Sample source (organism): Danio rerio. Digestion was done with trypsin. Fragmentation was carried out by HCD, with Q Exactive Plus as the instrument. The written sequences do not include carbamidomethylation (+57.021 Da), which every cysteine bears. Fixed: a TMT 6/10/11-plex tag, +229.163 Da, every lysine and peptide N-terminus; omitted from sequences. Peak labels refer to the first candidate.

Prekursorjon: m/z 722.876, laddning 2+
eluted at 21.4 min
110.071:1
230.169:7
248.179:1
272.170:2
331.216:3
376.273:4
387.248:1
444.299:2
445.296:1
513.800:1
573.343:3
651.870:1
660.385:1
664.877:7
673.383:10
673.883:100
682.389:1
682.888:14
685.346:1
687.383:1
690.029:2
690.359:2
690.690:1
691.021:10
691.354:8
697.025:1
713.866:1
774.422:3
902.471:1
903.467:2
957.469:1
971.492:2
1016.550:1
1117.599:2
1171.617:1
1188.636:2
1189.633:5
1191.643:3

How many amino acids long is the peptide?
9 residues long.

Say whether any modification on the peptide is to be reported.
Yes. Modification(s): phosphorylation on S8.

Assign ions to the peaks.
ion	m/z
precursor-98^2+	673.883
intact tag	230.169
y1	376.273
b5	774.422
b3	573.343
b1	331.216
b8-98	971.492
y7-98	903.467
b2	444.299
precursor-18^2+	713.866
y5-98	660.385
b4	687.383
y8-98	1016.550
b7	902.471
y2-98	445.296

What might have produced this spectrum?
TLENSGAS[Phospho]K
Confidence: 95%